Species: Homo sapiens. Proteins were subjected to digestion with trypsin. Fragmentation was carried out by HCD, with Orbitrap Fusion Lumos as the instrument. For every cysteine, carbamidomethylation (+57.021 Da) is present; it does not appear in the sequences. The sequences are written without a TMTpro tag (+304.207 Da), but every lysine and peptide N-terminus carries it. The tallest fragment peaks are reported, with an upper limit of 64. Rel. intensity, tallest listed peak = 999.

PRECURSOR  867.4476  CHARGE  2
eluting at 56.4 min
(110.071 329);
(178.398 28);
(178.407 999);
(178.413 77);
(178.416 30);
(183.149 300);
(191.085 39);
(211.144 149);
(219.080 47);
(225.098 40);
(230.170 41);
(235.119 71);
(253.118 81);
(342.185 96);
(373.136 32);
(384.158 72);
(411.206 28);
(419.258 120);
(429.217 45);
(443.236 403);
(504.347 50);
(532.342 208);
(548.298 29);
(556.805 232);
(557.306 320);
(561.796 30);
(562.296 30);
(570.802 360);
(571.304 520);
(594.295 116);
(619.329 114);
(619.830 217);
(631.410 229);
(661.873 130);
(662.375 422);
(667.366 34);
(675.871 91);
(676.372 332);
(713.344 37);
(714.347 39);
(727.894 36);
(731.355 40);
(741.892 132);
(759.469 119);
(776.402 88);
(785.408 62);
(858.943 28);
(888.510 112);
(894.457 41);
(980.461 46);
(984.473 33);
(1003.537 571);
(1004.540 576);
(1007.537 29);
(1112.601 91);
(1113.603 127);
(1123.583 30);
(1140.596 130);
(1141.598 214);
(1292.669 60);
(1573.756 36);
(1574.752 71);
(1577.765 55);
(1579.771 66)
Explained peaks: 253.118 -> y2 +SF; 384.158 -> y3 +M; 594.295 -> y5 +PI; 731.355 -> y6 +H; 419.258 -> b1 +N; 532.342 -> b2 +I; 631.410 -> b3 +V; 759.469 -> b4 +Q; 888.510 -> b5 +E; 1003.537 -> b6 +D; 1140.596 -> b7 +H; 570.802 -> b7++; 619.329 -> b8++ +P; 675.871 -> b9++ +I; 713.344 -> y6-H2O; 561.796 -> b7-H2O++; 504.347 -> a2; 1112.601 -> a7; 342.185 -> internal PIM; 373.136 -> internal QED; 429.217 -> internal PIMS; 110.071 -> immonium H; 562.296 -> b7-H2O++ M+1; 1004.540 -> b6 M+1
Candidate: NIVQEDHPIMSF
Confidence: near certain, 99%
Competing matches: nothing close
Chemical formula: C71[13C]7H121N17[15N]2O23S
Theoretical neutral mass: 1732.8779 Da
Bond coverage: 10 of 11
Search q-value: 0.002
Protein match: WD repeat-containing protein 26 (WDR26, Q9H7D7)
Protein positions: 521-532
Organism: Homo sapiens